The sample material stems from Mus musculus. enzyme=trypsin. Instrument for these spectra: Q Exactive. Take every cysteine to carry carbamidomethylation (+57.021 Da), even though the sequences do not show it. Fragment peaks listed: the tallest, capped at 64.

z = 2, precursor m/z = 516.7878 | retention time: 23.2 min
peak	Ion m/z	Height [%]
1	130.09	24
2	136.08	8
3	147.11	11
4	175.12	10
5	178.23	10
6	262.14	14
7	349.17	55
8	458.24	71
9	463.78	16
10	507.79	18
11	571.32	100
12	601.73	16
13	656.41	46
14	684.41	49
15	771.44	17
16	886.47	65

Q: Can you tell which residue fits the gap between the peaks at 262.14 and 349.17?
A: They sit 87.03 apart, and that matches serine (S) (residue mass 87.03).

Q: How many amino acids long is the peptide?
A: Number of residues: 9.

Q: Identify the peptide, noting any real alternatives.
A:
1. RATEILSDK	confident, 99%

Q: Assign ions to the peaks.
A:
130.09	y1-NH3
147.11	y1
262.14	y2
349.17	y3
458.24	b4
507.79	precursor-H2O++
571.32	b5
656.41	a6
684.41	b6
771.44	b7
886.47	b8

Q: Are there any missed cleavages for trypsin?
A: Cleavage did not occur after R1; the total is 1.